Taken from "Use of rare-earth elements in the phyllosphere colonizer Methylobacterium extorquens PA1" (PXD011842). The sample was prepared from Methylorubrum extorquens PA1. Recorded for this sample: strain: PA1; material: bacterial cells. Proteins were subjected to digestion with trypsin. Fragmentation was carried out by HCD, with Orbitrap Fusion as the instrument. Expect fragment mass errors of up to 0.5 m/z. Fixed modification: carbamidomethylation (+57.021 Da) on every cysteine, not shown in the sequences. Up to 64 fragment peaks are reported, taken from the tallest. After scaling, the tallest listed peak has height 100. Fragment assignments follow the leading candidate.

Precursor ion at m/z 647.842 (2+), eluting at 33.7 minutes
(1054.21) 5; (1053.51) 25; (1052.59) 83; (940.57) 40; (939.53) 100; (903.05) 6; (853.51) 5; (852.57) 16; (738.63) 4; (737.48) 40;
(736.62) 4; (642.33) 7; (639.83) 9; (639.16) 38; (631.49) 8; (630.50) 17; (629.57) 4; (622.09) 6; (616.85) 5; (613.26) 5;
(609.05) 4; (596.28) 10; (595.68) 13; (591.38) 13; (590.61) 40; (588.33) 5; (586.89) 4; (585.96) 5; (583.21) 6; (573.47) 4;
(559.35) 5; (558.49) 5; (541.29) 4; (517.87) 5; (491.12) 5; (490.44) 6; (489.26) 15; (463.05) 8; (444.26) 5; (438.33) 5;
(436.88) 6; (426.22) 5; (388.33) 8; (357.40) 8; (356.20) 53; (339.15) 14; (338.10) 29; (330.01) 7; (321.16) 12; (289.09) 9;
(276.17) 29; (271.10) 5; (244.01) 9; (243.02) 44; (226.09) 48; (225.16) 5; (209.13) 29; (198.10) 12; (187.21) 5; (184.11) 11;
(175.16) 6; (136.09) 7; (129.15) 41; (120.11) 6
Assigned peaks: 175.16 [y_1], 289.09 [y_2], 388.33 [y_3], 489.26 [y_4], 590.61 [y_5], 737.48 [y_6], 852.57 [y_7], 939.53 [y_8], 1052.59 [y_9], 243.02 [b_2], 356.20 [b_3], 558.49 [b_5], 573.47 [y_5-NH3], 225.16 [b_2-H2O], 226.09 [b_2-NH3], 338.10 [b_3-H2O], 426.22 [b_4-NH3], 541.29 [b_5-NH3], 639.16 [precursor-H2O++], 120.11 [F immonium], 357.40 [b_3 isotope], 490.44 [y_4 isotope], 738.63 [y_6 isotope], 853.51 [y_7 isotope], 940.57 [y_8 isotope], 1053.51 [y_9 isotope]
Top hit: NKLSDFTTVNR (99%)
Modified residues: none
Intensity explained: 65%
Bonds covered: 9 of 10
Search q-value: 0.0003
Species: Methylorubrum extorquens
Order not shown by the fragments: N1-K2